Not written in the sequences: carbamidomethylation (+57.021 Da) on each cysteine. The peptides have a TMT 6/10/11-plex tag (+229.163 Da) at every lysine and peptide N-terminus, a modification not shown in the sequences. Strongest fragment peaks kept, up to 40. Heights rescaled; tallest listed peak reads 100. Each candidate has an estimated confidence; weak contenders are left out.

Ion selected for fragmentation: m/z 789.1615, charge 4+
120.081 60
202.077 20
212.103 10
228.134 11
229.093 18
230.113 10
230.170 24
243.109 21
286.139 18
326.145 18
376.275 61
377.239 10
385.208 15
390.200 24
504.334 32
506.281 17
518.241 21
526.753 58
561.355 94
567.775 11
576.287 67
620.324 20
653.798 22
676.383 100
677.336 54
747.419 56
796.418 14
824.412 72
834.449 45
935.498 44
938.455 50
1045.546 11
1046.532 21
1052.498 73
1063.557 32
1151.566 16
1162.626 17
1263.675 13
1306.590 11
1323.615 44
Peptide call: FENGFNNVGDIVLNQTVQTSAN[+0.9840]GQK (prob. 0.99)
PTMs: deamidation on N22
Elemental formula: C131[13C]8H219N35[15N]2O46
Theoretical neutral mass: 3152.6144 Da
Error: +0.8 ppm
Source protein: Copper-binding protein MbnP-like domain-containing protein (EU348_12590, A0A411DNM6)
Residues whose order the peaks leave open: G4-F5, G9-D10, I11-Q15
Peak identities: 676.383 y4 | 561.355 y3 | 1052.498 b7 | 824.412 b5 | 376.275 y1 | 120.081 imm. F | 747.419 y5 | 938.455 b6 | 834.449 y6 | 935.498 y7 | 1323.615 b10 | 504.334 y2 | 1063.557 y8 | 230.170 whole tag | 1046.532 y8-17 | 243.109 internal-NQ | 620.324 b3 | 286.139 internal-GDI | 229.093 internal-NN | 506.281 b2 | 1162.626 y9 | 1151.566 b8 | 385.208 internal-VGDI | 796.418 a5 | 1263.675 y10 | 1045.546 y8-18 | 228.134 internal-LN | 1306.590 b10-17 | 212.103 internal-QT-18 | 377.239 b1 | 230.113 internal-QT

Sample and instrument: The sample was sourced from Chryseobacterium sp. P567. Recorded for this sample: strain: WX1; material: cells; time: 24 h; medium: doxycycline degradation medium. The protease here was trypsin. The measurements used Orbitrap Exploris 480 as the mass spectrometer and HCD for fragmentation.